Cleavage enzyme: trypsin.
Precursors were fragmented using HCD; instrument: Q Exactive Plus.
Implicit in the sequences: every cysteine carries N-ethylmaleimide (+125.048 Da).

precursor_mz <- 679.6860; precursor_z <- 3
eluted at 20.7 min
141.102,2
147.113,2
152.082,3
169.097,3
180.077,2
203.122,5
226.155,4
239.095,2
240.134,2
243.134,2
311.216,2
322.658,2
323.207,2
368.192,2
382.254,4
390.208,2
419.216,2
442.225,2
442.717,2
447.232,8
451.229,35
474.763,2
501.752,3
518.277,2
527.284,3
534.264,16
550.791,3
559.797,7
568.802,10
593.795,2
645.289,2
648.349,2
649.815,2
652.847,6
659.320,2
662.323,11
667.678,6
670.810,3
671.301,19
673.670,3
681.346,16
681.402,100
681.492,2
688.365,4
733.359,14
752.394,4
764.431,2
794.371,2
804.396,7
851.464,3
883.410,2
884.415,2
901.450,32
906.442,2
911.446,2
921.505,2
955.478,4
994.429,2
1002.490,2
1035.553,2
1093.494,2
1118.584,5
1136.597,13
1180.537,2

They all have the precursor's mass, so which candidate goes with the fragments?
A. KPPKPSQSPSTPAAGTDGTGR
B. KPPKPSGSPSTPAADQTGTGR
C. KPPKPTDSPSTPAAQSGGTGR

Option C, KPPKPTDSPSTPAAQSGGTGR.

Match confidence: very high
Fragment matches: 390.208 = y4, 447.232 = y5, 534.264 = y6, 662.323 = y7, 733.359 = y8, 804.396 = y9, 901.450 = y10, 451.229 = y10^2, 1002.490 = y11, 501.752 = y11^2, 593.795 = y13^2, 906.442 = y19^2, 226.155 = b2, 323.207 = b3, 764.431 = b7, 851.464 = b8, 474.763 = b9^2, 1035.553 = b10, 518.277 = b10^2, 1136.597 = b11, 568.802 = b11^2, 652.847 = b13^2, 688.365 = b14^2, 752.394 = b15^2, 645.289 = y7-NH3, 322.658 = y7-H2O^2, 884.415 = y10-NH3, 442.225 = y10-H2O^2, 442.717 = y10-NH3^2, 1118.584 = b11-H2O, 559.797 = b11-H2O^2, 141.102 = int. PA-CO, 169.097 = int. PA, 240.134 = int. PAA, 368.192 = int. PAAQ